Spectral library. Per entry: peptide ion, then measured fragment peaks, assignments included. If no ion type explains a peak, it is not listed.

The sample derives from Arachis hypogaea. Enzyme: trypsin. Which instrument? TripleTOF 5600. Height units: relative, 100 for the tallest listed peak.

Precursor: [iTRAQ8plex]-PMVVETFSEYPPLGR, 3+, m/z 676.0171
136.076 33 immonium Y
158.093 7 y1-NH3
175.120 13 y1
183.151 12 int. PL-CO
211.142 8 int. PL
215.115 6 y2-NH3
229.118 6 int. VE
232.143 11 y2
308.196 7 int. PPL
402.262 7 b1
425.248 11 y4-NH3
442.278 33 y4
505.307 22 a2
522.295 17 y5-NH3
533.305 76 b2
539.330 7 y5
604.373 19 a3
632.374 100 b3
702.393 56 y6
731.440 25 b4
831.433 13 y7
860.487 22 b5
918.465 43 y8
943.534 12 b6-H2O
961.541 5 b6
1065.541 13 y9
1166.595 7 y10
1295.622 6 y11
Estimated confidence: 99%

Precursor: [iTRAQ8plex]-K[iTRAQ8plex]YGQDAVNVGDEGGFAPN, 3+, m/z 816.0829
136.074 7 immonium Y
169.096 7 int. AP
213.087 20 y2-NH3
230.113 100 y2
301.146 7 y3
305.209 9 intact tag
737.501 9 b1
820.961 5 b10++
878.486 11 b11++
1200.672 29 b5
1271.713 23 b6
1370.784 16 b7
1484.833 40 b8
1583.911 13 b9
1942.018 7 b13
Estimated confidence: 99%

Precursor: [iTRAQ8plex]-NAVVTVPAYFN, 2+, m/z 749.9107
136.076 100 immonium Y
263.101 27 y2-NH3
280.129 48 y2
305.210 34 intact tag
332.162 80 int. PAY
490.292 73 b2
589.351 90 b3
611.276 39 y5
688.429 65 b4
771.462 22 b5-H2O
789.478 60 b5
870.532 82 b6-H2O
888.543 80 b6
1056.637 33 b8
1080.558 21 y10
Estimated confidence: 99%